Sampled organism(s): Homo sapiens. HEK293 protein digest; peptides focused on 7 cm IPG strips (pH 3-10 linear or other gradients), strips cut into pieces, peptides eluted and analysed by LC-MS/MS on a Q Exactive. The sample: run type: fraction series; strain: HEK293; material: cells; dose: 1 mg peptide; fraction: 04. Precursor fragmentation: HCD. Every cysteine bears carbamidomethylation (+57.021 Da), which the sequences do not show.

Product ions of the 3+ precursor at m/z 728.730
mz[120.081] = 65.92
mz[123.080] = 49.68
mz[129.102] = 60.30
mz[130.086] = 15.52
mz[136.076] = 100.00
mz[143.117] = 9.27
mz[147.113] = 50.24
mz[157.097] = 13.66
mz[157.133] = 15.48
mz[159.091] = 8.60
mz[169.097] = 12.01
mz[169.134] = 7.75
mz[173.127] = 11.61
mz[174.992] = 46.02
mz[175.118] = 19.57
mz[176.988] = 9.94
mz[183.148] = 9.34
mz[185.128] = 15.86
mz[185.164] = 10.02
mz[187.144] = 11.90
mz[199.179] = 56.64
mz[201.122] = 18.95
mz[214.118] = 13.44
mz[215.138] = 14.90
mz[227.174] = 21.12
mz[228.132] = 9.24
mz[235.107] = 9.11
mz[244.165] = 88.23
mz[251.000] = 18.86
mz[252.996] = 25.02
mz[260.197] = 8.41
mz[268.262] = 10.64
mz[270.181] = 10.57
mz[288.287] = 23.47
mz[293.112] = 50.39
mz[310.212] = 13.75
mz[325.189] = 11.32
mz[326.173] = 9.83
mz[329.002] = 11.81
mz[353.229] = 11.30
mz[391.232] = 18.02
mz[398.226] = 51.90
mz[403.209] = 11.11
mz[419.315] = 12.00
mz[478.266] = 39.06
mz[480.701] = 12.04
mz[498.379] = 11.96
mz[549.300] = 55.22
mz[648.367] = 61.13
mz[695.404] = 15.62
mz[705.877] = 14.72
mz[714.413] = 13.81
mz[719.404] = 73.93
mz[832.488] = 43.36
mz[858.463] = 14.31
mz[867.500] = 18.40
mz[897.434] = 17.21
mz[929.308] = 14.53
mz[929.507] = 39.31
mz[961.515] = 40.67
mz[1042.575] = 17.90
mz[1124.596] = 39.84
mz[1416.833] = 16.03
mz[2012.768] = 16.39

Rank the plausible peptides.
1) ILTVGGTAYAIYELAVASFPK | 90%

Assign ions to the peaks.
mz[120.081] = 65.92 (immonium F)
mz[123.080] = 49.68 (none)
mz[129.102] = 60.30 (y_1-H2O)
mz[130.086] = 15.52 (y_1-NH3)
mz[136.076] = 100.00 (immonium Y)
mz[143.117] = 9.27 (none)
mz[147.113] = 50.24 (y_1)
mz[157.097] = 13.66 (VG internal)
mz[157.133] = 15.48 (AI-CO internal)
mz[159.091] = 8.60 (none)
mz[169.097] = 12.01 (none)
mz[169.134] = 7.75 (none)
mz[173.127] = 11.61 (TV-CO internal)
mz[174.992] = 46.02 (none)
mz[175.118] = 19.57 (none)
mz[176.988] = 9.94 (none)
mz[183.148] = 9.34 (none)
mz[185.128] = 15.86 (AI internal)
mz[185.164] = 10.02 (none)
mz[187.144] = 11.90 (LT-CO internal)
mz[199.179] = 56.64 (a_2)
mz[201.122] = 18.95 (TV internal)
mz[214.118] = 13.44 (VGG internal)
mz[215.138] = 14.90 (LT internal)
mz[227.174] = 21.12 (b_2)
mz[228.132] = 9.24 (none)
mz[235.107] = 9.11 (AY internal)
mz[244.165] = 88.23 (y_2)
mz[251.000] = 18.86 (none)
mz[252.996] = 25.02 (none)
mz[260.197] = 8.41 (none)
mz[268.262] = 10.64 (none)
mz[270.181] = 10.57 (none)
mz[288.287] = 23.47 (none)
mz[293.112] = 50.39 (YE internal)
mz[310.212] = 13.75 (b_3-H2O)
mz[325.189] = 11.32 (none)
mz[326.173] = 9.83 (none)
mz[329.002] = 11.81 (none)
mz[353.229] = 11.30 (none)
mz[391.232] = 18.02 (y_3)
mz[398.226] = 51.90 (none)
mz[403.209] = 11.11 (none)
mz[419.315] = 12.00 (none)
mz[478.266] = 39.06 (y_4)
mz[480.701] = 12.04 (none)
mz[498.379] = 11.96 (none)
mz[549.300] = 55.22 (y_5)
mz[648.367] = 61.13 (y_6)
mz[695.404] = 15.62 (b_8-H2O)
mz[705.877] = 14.72 (none)
mz[714.413] = 13.81 (none)
mz[719.404] = 73.93 (y_7)
mz[832.488] = 43.36 (y_8)
mz[858.463] = 14.31 (b_9-H2O)
mz[867.500] = 18.40 (none)
mz[897.434] = 17.21 (none)
mz[929.308] = 14.53 (none)
mz[929.507] = 39.31 (b_10-H2O)
mz[961.515] = 40.67 (none)
mz[1042.575] = 17.90 (b_11-H2O)
mz[1124.596] = 39.84 (y_10)
mz[1416.833] = 16.03 (none)
mz[2012.768] = 16.39 (none)

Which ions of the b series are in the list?
b2.

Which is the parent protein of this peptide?
Cytochrome c oxidase subunit 7A2, mitochondrial (COX7A2, P14406), residues 60 to 80.

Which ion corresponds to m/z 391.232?
That's y_3 at m/z 391.232, in other words the last 3 residues (FPK), charge 1+.